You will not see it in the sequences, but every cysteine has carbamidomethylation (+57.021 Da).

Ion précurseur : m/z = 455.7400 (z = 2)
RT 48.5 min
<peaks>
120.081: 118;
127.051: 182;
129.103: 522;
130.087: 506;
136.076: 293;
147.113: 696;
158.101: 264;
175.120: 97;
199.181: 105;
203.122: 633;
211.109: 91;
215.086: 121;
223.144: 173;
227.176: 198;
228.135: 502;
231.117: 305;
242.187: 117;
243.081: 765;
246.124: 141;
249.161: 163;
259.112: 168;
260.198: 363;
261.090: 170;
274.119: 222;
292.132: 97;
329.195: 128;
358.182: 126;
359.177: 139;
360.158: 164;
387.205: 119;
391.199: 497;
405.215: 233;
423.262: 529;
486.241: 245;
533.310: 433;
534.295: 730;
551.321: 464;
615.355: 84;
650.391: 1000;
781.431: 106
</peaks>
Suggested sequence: (ac)-SMVQYLK
Assignment confidence: 99%
Modified residues: acetylation on the N-terminus
Calculated monoisotopic mass: 909.4630 Da
Precursor mass error: +2.7 ppm
Share of listed intensity explained: 77%
Cleavages seen: 6 of 6
From protein: Isoamyl acetate-hydrolyzing esterase 1 homolog (IAH1, Q2TAA2)
Protein positions: 113-119
Species: Homo sapiens
Peak labels: 129.103: y1-H2O | 130.087: y1-NH3 | 136.076: Imm-Y | 147.113: y1 | 203.122: internal MV-CO | 228.135: internal VQ | 231.117: internal MV | 242.187: y2-H2O | 243.081: b2-H2O | 260.198: y2 | 261.090: b2 | 292.132: internal QY | 359.177: internal MVQ | 360.158: b3 | 391.199: internal VQY | 405.215: internal QYL | 423.262: y3 | 533.310: y4-H2O | 534.295: y4-NH3 | 551.321: y4 | 650.391: y5 | 781.431: y6

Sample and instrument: In terms of species, the sample is from Homo sapiens. Enzyme used for proteolysis: trypsin. Ions fragmented via HCD.